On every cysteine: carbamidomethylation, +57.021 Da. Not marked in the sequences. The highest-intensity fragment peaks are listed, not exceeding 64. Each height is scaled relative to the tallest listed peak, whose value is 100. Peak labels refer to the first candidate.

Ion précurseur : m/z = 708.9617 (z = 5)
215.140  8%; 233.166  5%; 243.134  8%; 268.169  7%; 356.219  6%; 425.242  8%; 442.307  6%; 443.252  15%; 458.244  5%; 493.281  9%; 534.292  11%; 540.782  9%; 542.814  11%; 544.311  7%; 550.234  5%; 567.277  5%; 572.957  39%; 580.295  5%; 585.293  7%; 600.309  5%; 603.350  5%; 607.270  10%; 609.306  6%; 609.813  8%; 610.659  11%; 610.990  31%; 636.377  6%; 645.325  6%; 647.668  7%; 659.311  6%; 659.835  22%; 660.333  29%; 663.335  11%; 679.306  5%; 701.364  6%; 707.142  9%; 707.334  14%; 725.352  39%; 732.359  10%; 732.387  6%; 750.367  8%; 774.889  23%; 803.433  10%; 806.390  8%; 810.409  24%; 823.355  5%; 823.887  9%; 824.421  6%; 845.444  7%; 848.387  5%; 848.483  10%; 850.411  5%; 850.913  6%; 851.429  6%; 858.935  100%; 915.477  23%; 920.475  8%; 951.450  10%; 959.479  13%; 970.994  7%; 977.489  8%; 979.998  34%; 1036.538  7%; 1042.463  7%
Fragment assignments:
540.782: y9++
609.306: y10++
659.835: y11++
725.352: y12++
774.889: y13++
810.409: y14++
858.935: y15++
572.957: y15+++
915.477: y16++
610.659: y16+++
979.998: y17++
1036.538: y18++
534.292: b5+
663.335: b6+
750.367: b7+
920.475: b9+
977.489: b10+
580.295: y4-NH3+
806.390: y6-NH3+
600.309: y10-H2O++
970.994: y17-H2O++
645.325: b6-H2O+
732.359: b7-H2O+
845.444: b8-H2O+
959.479: b10-H2O+
233.166: a2+
215.140: IE-CO internal
243.134: IE internal
356.219: LIE internal
443.252: ESLI internal
609.813: y10++ M+1
660.333: y11++ M+1
Possible peptides:
1) LFTTAESLGGYESLIELPAVMTHASVPEEHRR | 90%
Modifications: none; Theoretical neutral mass: 3539.7719 Da; Precursor mass error: +0.1 ppm; Explained intensity: 67%; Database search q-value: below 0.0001; Precursor neutral mass: 3539.772 Da; Stretches of unproven order: L1-A5, L8-G9, Y11-L14, A24-R32

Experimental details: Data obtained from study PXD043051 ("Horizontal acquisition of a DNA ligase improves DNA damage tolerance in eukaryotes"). Sample species: Adineta vaga. Conditions of this sample: material: whole animal soluble protein extract. The sample was digested using trypsin. Mass spectrometer used: timsTOF Pro.